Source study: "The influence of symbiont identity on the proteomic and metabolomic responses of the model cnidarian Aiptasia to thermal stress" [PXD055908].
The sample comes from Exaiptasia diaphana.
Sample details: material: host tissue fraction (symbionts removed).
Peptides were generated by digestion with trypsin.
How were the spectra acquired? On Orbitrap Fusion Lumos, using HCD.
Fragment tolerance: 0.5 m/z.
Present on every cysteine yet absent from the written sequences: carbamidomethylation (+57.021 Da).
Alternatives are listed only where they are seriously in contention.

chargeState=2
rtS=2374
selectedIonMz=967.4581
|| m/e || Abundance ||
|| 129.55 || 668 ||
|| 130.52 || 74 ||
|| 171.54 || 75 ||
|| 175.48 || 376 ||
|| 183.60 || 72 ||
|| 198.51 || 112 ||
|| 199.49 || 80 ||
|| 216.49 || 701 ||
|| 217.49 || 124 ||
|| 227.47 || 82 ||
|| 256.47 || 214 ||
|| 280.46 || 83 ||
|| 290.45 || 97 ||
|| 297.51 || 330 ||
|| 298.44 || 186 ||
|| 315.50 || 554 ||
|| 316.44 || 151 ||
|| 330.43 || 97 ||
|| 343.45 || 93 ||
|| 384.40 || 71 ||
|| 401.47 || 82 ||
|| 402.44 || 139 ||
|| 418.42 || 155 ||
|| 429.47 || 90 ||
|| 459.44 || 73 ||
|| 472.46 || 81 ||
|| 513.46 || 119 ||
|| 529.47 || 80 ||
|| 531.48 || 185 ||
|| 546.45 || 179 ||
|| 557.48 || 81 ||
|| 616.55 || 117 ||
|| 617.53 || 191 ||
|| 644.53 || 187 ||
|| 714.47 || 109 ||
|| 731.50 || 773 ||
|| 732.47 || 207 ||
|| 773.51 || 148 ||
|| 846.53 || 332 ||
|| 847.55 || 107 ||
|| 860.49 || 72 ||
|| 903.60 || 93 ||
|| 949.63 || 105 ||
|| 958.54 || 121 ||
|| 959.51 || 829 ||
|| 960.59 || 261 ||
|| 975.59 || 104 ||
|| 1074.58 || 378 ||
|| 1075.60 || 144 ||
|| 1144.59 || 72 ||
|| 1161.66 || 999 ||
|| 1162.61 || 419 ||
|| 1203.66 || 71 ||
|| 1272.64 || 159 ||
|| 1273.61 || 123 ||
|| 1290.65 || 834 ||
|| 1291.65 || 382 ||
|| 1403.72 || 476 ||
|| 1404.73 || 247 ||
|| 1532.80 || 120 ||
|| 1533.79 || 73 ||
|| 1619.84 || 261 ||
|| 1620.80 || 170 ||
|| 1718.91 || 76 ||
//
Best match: SKVSELESDLDNAQQDR, probability 99%
Theoretical neutral mass: 1932.9025 Da; Error: -0.4 ppm; Explained intensity: 80%; Bond coverage: 15 of 16; Precursor neutral mass: 1932.902 Da; Stretches of unproven order: S1-K2
Peak identities:
175.48,y1+
216.49,b2+
290.45,y2+
297.51,b3-H2O+
315.50,b3+
384.40,b4-H2O+
401.47,y3-NH3+
402.44,b4+
418.42,y3+
513.46,b5-H2O+
531.48,b5+
546.45,y4+
616.55,a6+
617.53,y5+
644.53,b6+
714.47,y6-NH3+
731.50,y6+
732.47,y6+ iso1
773.51,b7+
846.53,y7+
847.55,y7+ iso1
860.49,b8+
959.51,y8+
960.59,y8+ iso1
975.59,b9+
1074.58,y9+
1075.60,y9+ iso1
1144.59,y10-NH3+
1161.66,y10+
1162.61,y10+ iso1
1203.66,b11+
1272.64,y11-H2O+
1273.61,y11-H2O+ iso1
1290.65,y11+
1291.65,y11+ iso1
1403.72,y12+
1404.73,y12+ iso1
1532.80,y13+
1533.79,y13+ iso1
1619.84,y14+
1620.80,y14+ iso1
1718.91,y15+